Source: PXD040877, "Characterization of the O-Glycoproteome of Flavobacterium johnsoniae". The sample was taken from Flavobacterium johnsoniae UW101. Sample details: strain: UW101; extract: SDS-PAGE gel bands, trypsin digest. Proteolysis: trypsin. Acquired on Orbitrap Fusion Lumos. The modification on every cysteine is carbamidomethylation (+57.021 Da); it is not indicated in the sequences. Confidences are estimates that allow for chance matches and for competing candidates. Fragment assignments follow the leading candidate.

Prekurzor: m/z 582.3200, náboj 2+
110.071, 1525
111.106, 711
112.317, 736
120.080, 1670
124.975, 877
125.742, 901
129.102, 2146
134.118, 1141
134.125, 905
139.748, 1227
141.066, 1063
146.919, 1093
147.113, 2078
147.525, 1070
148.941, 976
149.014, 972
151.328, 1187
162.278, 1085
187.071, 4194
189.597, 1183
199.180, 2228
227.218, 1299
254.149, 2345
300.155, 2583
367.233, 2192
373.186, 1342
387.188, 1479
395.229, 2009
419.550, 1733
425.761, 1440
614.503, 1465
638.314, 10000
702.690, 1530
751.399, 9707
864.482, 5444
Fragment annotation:
y1 +K	147.113
y5	638.314
y6 +I	751.399
y7 +L	864.482
b2 +EG	187.071
b3 +I	300.155
y1-H2O	129.102
y3-NH3	387.188
b4-H2O	395.229
imm. F	120.080
Top candidate: EGILISFQEK (prob. 99%)
Mods: none; Elemental formula: C53H86N12O17; Precursor mass error: +1.8 ppm; Explained intensity: 56%; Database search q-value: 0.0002; From protein: Magnesium transport protein CorA (corA, A5FE26); Neutral mass: 1162.625 Da